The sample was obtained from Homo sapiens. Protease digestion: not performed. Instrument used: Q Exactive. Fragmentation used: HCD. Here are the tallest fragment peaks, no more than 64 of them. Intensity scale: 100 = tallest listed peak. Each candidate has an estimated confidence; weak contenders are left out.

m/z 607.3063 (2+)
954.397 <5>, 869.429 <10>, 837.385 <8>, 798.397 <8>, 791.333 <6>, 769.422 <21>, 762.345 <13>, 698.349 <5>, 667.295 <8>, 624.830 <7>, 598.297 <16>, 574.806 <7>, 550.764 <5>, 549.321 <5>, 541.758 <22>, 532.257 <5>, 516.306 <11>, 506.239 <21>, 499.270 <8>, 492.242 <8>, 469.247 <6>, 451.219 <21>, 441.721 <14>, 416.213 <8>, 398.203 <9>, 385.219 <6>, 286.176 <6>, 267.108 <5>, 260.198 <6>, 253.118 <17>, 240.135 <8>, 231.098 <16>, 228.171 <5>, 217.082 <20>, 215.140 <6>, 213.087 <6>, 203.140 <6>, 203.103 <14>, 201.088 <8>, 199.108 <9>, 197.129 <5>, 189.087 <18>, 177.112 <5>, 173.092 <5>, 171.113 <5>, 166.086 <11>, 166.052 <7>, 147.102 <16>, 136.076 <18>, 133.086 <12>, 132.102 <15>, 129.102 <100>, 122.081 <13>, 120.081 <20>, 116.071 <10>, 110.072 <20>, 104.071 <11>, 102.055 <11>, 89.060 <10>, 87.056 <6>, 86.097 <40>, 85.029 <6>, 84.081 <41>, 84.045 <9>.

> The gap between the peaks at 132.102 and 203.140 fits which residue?
The spacing of 71.038 matches alanine (A), whose residue mass is 71.037.

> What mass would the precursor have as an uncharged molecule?
With 1.00728 as the proton mass, (m/z − 1.00728) × 2 = 1212.598 Da.

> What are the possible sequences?
SEKASIEHEAL, 99%

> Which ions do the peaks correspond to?
y1: 132.102
y2: 203.140
y4: 469.247
y7: 798.397
y8: 869.429
y9²⁺: 499.270
b2: 217.082
b4: 416.213
b8²⁺: 441.721
b9²⁺: 506.239
b10²⁺: 541.758
b4-H2O: 398.203
a2: 189.087
precursor-H2O²⁺: 598.297
imm. E-H2O: 84.045
imm. K-NH3: 84.081
imm. L/I: 86.097
imm. E: 102.055
imm. H: 110.072

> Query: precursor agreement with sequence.
A theoretical m/z of 607.3066 puts the error at -0.5 ppm.